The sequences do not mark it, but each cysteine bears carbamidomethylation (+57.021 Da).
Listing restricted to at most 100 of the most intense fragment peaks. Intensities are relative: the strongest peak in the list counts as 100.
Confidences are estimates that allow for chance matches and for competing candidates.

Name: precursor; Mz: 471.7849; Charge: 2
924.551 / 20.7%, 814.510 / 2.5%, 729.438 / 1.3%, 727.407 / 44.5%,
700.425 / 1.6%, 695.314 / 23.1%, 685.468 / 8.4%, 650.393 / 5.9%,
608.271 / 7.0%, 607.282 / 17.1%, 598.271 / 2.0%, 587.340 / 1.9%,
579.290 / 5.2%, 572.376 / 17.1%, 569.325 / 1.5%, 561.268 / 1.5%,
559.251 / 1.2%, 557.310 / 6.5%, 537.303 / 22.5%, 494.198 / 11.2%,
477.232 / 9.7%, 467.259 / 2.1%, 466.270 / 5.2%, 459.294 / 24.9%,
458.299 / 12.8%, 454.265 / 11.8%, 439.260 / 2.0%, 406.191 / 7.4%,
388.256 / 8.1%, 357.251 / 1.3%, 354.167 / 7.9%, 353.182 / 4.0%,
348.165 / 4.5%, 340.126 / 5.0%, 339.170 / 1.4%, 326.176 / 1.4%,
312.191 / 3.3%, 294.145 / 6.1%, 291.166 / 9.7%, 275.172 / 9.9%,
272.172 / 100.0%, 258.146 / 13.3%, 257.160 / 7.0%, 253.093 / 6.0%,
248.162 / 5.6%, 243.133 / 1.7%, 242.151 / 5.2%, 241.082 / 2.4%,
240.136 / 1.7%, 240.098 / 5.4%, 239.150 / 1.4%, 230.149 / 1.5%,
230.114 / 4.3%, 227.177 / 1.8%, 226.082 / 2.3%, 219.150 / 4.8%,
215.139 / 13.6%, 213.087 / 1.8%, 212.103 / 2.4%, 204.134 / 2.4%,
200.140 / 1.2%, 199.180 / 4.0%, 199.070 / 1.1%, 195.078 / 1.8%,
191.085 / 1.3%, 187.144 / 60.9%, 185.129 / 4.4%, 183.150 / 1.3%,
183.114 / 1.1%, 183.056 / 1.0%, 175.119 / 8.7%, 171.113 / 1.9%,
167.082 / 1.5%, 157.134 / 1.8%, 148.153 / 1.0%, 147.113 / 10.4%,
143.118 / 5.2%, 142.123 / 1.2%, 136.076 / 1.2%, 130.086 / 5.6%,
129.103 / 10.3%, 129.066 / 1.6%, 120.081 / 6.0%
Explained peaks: 147.113 y1+ +K; 275.172 y2+ +Q; 388.256 y3+ +I; 459.294 y4+ +A; 230.149 y4++; 572.376 y5+ +L; 685.468 y6+ +L; 814.510 y7+ +E; 129.103 y1-H2O+; 130.086 y1-NH3+; 257.160 y2-H2O+; 258.146 y2-NH3+; 240.098 b2-H2O+; 241.082 b2-NH3+; 353.182 b3-H2O+; 354.167 b3-NH3+; 466.270 b4-H2O+; 467.259 b4-NH3+; 537.303 b5-H2O+; 650.393 b6-H2O+; 230.114 a2+
Proposed peptide: QELLAIQK
Confidence in the match: very high, 99%
Mods: none
Theoretical neutral mass: 941.5546 Da
Share of listed intensity explained: 27%
Source protein: Uncharacterized protein LOC113508089 (LOC113508089, A0A7E5X397)
Neutral mass: 941.555 Da
Residues whose order the peaks leave open: none

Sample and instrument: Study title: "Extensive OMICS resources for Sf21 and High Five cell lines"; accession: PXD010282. Species listed for the study: Spodoptera frugiperda and Trichoplusia ni. Cleaved with trypsin. The peak lists were processed by MaxQuant, which moves fragments of known charge to their 1+ m/z.